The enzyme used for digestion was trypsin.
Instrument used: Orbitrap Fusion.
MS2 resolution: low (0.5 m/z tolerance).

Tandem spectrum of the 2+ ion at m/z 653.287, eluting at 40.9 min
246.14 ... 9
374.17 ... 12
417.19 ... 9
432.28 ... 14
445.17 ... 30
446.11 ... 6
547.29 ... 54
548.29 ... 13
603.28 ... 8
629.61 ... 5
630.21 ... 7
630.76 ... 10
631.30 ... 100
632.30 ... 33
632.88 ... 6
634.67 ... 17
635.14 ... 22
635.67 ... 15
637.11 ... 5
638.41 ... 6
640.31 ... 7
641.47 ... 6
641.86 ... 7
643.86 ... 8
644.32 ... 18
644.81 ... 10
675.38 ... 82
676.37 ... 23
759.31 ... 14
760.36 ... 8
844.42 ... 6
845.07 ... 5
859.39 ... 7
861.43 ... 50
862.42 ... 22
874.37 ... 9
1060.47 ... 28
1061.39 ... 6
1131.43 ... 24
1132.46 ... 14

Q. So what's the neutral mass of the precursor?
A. 1304.559 Da, found by subtracting 1.00728 from the m/z and multiplying the difference by 2.

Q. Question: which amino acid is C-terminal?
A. R = arginine.

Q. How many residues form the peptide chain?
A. It has 10 residues.

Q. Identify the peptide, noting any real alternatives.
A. (-17.03)-QFDAWQDWAR, 99%

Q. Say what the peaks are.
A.
246.14,y2
374.17,b3
417.19,a4
432.28,y3
445.17,b4
446.11,b4 M+1
547.29,y4
548.29,y4 M+1
603.28,a5
631.30,b5
632.30,b5 M+1
644.32,parent-H2O^2
675.38,y5
676.37,y5 M+1
759.31,b6
760.36,b6 M+1
844.42,y6-NH3
861.43,y6
862.42,y6 M+1
874.37,b7
1060.47,b8
1061.39,b8 M+1
1131.43,b9
1132.46,b9 M+1

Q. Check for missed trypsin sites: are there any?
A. Zero.

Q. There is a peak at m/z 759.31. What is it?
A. The peak at m/z 759.31 is b6: the first 6 residues (QFDAWQ), charge 1+.

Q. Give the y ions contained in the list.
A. y2, y3, y4, y5 and y6.

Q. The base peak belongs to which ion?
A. The annotation at m/z 631.30 is b5, which stands for the first 5 residues (QFDAW), charge 1+.